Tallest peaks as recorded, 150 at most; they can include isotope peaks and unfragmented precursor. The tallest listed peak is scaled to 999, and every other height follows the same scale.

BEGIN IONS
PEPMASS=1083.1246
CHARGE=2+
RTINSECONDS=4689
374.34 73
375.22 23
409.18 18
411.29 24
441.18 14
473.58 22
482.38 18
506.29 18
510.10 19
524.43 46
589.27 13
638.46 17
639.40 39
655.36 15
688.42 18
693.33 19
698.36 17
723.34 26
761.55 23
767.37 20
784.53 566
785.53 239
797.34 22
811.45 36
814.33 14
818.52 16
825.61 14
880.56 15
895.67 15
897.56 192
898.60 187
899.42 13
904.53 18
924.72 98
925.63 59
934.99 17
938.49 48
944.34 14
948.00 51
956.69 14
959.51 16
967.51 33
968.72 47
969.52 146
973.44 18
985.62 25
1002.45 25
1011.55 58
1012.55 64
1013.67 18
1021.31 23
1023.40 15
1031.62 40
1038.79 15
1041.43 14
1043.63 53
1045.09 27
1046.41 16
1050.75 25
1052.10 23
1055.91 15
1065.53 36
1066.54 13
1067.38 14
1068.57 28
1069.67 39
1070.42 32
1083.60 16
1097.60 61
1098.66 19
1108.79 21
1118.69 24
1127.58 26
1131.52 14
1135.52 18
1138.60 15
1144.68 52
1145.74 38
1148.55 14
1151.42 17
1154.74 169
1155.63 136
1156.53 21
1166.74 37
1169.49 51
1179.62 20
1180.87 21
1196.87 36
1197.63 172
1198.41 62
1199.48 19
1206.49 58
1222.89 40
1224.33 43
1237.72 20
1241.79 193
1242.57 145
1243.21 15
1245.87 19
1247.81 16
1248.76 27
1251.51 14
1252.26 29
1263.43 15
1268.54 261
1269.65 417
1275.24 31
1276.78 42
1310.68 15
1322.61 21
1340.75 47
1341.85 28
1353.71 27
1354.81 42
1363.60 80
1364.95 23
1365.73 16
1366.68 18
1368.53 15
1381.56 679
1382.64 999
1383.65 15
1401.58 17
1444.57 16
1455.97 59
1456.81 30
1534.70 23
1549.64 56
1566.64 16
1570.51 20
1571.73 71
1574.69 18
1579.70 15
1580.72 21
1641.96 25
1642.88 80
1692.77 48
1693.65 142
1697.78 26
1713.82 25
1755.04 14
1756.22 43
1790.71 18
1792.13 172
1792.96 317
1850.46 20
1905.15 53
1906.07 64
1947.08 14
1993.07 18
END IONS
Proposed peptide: ALLIIADDVSGEALPTLVLNK
ID confidence: 99%
Calculated monoisotopic mass: 2164.2355 Da | Matched intensity: 42% | Bond coverage: 12 of 20 | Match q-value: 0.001 | Neutral mass: 2164.235 Da | Order taken from the database: A1-I4, A6-D7, P15-V18, N20-K21
What each peak is: 374.34 [y3], 784.53 [y7], 897.56 [y8], 968.72 [y9], 1097.60 [y10], 1154.74 [y11], 1241.79 [y12], 1340.75 [y13], 1455.97 [y14], 1641.96 [y16], 411.29 [b4], 524.43 [b5], 924.72 [b9], 1011.55 [b10], 1068.57 [b11], 1197.63 [b12], 1268.54 [b13], 1381.56 [b14], 1792.13 [b18], 1905.15 [b19], 1050.75 [b11-H2O], 1179.62 [b12-H2O], 1363.60 [b14-H2O], 375.22 [y3 13C], 785.53 [y7 13C], 925.63 [b9 13C], 1098.66 [y10 13C], 1155.63 [y11 13C], 1341.85 [y13 13C], 1456.81 [y14 13C], 1906.07 [b19 13C]

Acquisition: Digested with trypsin. Recorded with CID fragmentation (instrument: LTQ Orbitrap Velos). The fragment scans are low resolution (about ±0.5 m/z).